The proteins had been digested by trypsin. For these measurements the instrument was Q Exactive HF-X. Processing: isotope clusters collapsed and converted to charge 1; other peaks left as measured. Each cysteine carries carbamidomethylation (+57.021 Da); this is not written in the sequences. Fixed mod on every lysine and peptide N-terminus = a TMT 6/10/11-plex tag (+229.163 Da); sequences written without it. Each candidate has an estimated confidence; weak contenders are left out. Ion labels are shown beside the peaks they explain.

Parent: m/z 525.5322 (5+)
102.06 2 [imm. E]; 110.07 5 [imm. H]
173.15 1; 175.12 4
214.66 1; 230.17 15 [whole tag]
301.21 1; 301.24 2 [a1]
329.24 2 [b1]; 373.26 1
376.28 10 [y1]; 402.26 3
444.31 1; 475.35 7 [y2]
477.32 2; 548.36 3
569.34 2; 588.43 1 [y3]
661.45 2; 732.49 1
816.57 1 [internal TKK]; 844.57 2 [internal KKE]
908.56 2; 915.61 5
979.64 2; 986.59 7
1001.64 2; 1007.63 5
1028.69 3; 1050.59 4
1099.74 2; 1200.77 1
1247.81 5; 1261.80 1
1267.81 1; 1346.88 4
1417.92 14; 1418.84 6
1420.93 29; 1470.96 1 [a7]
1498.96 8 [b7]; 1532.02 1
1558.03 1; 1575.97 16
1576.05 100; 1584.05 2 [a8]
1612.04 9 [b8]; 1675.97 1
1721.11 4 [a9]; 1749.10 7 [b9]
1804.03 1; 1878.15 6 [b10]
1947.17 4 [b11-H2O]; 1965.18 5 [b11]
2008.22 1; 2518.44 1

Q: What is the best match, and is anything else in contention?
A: VQPTKKELHESAIVK
ID confidence: very high, 99%

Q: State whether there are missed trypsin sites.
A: Yes, 2: after K5 and K6.